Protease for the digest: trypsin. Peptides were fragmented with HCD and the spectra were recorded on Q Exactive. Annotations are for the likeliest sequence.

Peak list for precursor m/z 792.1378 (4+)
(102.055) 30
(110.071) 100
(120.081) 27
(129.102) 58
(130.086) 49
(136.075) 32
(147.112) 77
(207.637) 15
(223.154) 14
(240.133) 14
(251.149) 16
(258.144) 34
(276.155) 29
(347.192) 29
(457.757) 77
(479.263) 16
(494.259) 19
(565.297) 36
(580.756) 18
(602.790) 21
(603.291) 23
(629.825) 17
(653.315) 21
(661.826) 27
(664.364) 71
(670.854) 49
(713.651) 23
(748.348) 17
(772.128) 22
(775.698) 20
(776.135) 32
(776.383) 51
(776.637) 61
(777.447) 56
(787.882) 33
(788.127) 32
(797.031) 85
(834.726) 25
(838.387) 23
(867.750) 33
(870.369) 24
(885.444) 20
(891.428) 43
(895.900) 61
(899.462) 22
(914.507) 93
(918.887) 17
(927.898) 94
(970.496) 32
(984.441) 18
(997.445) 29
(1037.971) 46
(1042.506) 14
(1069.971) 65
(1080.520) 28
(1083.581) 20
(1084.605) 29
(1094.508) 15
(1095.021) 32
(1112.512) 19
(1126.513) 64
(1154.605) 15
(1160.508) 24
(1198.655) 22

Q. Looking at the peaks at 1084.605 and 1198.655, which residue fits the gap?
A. Gap of 114.050 observed, consistent with residue mass 114.043 for asparagine (N).

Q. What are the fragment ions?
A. 102.055 imm E, 110.071 imm H, 120.081 imm F, 129.102 y1-H2O+, 130.086 y1-NH3+, 147.112 y1+, 223.154 internal IH-CO, 251.149 internal IH, 258.144 y2-H2O+, 276.155 y2+, 347.192 y3+, 457.757 y8++, 494.259 y4+, 565.297 y5+, 602.790 b9++, 603.291 b9++ iso1, 653.315 b10++, 664.364 y6+, 713.651 b17+++, 748.348 b11++, 776.135 precursor-CH4SO++++, 776.383 precursor-CH4SO++++ iso1, 776.637 precursor-CH4SO++++ iso2, 777.447 y7+, 787.882 precursor-NH3++++, 788.127 precursor-NH3++++ iso1, 797.031 b19+++, 834.726 b20+++, 867.750 b21+++, 891.428 b22+++, 914.507 y8+, 918.887 b14-H2O++, 927.898 b14++, 984.441 b15++, 1069.971 b17++, 1084.605 y10+, 1126.513 b18++, 1198.655 y11+

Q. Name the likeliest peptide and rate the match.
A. RLRPEEM(ox)FETW(kyn)EDDLNGIHIVAFAEK
Match probability: 85%

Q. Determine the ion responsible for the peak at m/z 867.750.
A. m/z 867.750 is b21+++: the first 21 residues (RLRPEEMFETWEDDLNGIHIV), charge 3+.

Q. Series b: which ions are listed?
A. b9, b10, b11, b14, b15, b17, b18, b19, b20, b21 and b22.

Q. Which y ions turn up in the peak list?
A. y1, y2, y3, y4, y5, y6, y7, y8, y10 and y11.

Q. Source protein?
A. Calsequestrin-2 (CASQ2, O14958), residues 251 to 276.